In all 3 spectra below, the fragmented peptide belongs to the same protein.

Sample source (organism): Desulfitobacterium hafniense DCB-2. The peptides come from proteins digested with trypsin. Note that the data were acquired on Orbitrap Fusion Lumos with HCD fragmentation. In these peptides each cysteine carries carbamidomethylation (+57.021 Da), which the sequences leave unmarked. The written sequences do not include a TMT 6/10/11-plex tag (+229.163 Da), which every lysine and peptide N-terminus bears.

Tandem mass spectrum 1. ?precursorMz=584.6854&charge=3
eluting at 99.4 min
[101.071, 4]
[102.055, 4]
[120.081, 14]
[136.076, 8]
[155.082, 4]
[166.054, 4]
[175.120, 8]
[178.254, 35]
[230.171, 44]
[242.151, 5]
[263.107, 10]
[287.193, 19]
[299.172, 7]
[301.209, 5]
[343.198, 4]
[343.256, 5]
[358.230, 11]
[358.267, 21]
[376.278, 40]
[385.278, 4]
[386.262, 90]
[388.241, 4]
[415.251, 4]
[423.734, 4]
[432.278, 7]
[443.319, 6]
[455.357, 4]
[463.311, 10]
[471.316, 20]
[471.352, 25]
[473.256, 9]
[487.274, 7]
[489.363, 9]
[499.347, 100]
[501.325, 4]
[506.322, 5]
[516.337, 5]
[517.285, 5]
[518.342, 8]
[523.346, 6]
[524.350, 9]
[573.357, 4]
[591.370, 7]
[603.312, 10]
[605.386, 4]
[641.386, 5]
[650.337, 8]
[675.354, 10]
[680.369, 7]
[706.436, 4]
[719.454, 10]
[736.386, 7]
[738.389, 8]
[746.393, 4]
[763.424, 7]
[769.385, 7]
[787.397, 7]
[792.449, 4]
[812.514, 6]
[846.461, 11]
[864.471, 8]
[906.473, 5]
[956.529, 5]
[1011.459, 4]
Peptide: EQYLTLALQSK (98%)
Labelled peaks: 101.07: imm. Q | 102.06: imm. E | 136.08: imm. Y | 230.17: whole tag | 358.27: y1-18 | 376.28: y1 | 463.31: y2 | 487.27: b2 | 573.36: y3-18 | 591.37: y3 | 650.34: b3 | 746.39: b4-17 | 763.42: b4 | 846.46: b5-18 | 864.47: b5

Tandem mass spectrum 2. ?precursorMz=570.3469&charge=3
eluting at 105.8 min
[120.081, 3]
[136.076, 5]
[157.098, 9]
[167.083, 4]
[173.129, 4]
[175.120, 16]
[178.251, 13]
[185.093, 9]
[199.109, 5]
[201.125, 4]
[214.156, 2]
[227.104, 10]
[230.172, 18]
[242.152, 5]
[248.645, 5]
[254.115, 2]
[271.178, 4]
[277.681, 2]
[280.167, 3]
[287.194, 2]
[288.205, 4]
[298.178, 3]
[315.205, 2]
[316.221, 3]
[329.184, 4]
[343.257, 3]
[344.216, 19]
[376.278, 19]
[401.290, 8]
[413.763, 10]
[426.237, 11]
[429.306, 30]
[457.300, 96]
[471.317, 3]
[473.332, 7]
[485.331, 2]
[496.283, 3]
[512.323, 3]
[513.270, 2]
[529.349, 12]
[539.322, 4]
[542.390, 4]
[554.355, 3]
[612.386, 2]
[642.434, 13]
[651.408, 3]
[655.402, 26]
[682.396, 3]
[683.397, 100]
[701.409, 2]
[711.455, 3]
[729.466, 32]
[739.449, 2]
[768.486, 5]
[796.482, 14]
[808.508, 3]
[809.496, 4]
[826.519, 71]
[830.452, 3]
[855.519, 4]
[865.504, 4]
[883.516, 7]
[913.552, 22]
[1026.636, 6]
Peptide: GGLPELSPSLQIIR (99%)
Labelled peaks: 157.10: SP-28 internal | 167.08: SP-18 internal | 173.13: LS-28 internal | 175.12: y1 | 185.09: SP internal | 199.11: PE-28 internal | 201.13: LS internal | 214.16: LQ-28 internal | 227.10: PE internal | 230.17: whole tag | 242.15: LQ internal | 271.18: y2-17 | 280.17: LSP-18 internal | 287.19: b1 | 288.21: y2 | 298.18: LSP internal | 316.22: a2 | 329.18: SLQ internal | 344.22: b2 | 401.29: y3 | 413.76: y7^2 | 426.24: PSLQ internal | 429.31: a3 | 457.30: b3 | 512.32: y4-17 | 529.35: y4 | 539.32: PSLQI internal | 554.36: b4 | 642.43: y5 | 655.40: a5 | 683.40: b5 | 711.46: y6-18 | 729.47: y6 | 768.49: a6 | 796.48: b6 | 808.51: y7-18 | 809.50: y7-17 | 826.52: y7 | 855.52: a7 | 865.50: b7-18 | 883.52: b7 | 913.55: y8 | 1026.64: y9

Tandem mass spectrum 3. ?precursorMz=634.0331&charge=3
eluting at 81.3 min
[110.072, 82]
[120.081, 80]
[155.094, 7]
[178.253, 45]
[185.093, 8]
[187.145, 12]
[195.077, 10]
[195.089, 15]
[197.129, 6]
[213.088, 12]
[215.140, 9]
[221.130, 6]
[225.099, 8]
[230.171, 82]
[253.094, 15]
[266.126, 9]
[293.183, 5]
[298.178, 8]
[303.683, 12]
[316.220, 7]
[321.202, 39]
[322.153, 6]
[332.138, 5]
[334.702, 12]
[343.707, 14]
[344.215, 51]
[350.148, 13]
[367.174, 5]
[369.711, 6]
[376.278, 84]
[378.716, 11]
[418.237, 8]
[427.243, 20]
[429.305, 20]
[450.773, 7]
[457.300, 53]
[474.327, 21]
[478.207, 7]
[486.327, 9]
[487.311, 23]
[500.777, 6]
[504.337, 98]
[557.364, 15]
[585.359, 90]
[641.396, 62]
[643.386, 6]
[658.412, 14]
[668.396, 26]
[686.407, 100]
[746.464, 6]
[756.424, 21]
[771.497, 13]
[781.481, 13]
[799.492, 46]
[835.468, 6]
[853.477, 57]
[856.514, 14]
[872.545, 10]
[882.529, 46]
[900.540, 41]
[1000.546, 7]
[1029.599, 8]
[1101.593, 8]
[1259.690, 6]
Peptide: NLQTLTFPDHQK (99%)
Labelled peaks: 110.07: imm. H | 120.08: imm. F | 185.09: PD-28 internal | 187.15: TL-28 internal | 197.13: TL-18 internal | 213.09: PD internal | 215.14: TL internal | 225.10: DH-28 internal | 230.17: whole tag | 253.09: DH internal | 266.13: HQ internal | 316.22: a1 | 321.20: y3^2 | 344.22: b1 | 350.15: PDH internal | 369.71: y4-18^2 | 376.28: y1 | 378.72: y4^2 | 418.24: y5-18^2 | 427.24: y5^2 | 429.31: a2 | 457.30: b2 | 478.21: PDHQ internal | 486.33: y2-18 | 487.31: y2-17 | 500.78: y6^2 | 504.34: y2 | 557.36: a3 | 585.36: b3 | 641.40: y3 | 658.41: a4 | 668.40: b4-18 | 686.41: b4 | 756.42: y4 | 771.50: a5 | 781.48: b5-18 | 799.49: b5 | 835.47: y5-18 | 853.48: y5 | 872.55: a6 | 882.53: b6-18 | 900.54: b6 | 1000.55: y6 | 1029.60: b7-18 | 1101.59: y7 | 1259.69: b9

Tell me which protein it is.
Non-specific serine/threonine protein kinase (Dhaf_2499, B8FUB3).

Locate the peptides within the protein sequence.
GGLPELSPSLQIIR (258-271), EQYLTLALQSK (284-294), NLQTLTFPDHQK (334-345).

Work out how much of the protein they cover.
3% coverage, from 37 of 1082 residues.